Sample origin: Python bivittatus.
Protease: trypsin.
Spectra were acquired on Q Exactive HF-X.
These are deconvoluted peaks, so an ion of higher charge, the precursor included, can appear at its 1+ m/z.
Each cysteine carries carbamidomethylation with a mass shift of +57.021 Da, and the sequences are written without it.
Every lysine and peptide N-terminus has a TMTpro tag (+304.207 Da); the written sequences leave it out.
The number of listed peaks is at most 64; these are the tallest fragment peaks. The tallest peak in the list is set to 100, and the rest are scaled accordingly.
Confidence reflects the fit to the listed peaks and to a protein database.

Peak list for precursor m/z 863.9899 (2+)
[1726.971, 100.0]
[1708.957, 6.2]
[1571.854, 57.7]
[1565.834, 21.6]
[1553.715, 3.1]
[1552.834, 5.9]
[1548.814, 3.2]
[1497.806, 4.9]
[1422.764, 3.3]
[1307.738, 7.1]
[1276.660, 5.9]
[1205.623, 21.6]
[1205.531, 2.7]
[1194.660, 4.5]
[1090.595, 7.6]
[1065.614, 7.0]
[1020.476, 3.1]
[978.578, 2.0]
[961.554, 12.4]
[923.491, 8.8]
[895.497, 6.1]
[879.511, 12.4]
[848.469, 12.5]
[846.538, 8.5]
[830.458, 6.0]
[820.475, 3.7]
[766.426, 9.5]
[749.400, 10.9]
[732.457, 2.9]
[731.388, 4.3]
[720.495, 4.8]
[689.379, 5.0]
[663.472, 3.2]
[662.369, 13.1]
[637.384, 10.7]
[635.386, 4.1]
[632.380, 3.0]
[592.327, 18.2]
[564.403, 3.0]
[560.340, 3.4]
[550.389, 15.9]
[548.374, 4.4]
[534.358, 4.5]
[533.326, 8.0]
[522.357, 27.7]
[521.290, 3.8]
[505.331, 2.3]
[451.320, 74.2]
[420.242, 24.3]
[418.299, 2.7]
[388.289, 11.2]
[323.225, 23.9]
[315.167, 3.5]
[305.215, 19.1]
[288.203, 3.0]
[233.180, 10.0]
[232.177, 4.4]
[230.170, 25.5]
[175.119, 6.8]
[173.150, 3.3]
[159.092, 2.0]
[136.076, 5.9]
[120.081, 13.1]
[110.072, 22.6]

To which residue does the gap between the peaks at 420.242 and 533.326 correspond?
Difference 113.084, in line with leucine or isoleucine (L/I) (residue mass 113.084).

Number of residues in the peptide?
10 residues long.

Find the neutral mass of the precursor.
Multiplying (m/z − 1.00728) by 2 gives a neutral mass of 1725.965 Da.

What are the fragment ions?
451.32 is y1 +K, 522.36 is y2 +A, 637.38 is y3 +D, 766.43 is y4 +E, 879.51 is y5 +L, 978.58 is y6 +V, 1065.61 is y7 +S, 1194.66 is y8 +E, 1307.74 is y9 +I, 420.24 is b1 +D, 533.33 is b2 +I, 662.37 is b3 +E, 749.40 is b4 +S, 848.47 is b5 +V, 961.55 is b6 +L, 1090.60 is b7 +E, 1205.62 is b8 +D, 1276.66 is b9 +A, 731.39 is b4-18, 830.46 is b5-18, 505.33 is a2, 820.48 is a5, 1726.97 is precursor, 305.22 is whole tag

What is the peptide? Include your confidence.
DIESVLEDAK
Confidence: very high
Alternative assignments: none in contention

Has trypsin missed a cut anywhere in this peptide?
The peptide contains none.

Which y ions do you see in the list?
y1, y2, y3, y4, y5, y6, y7, y8 and y9.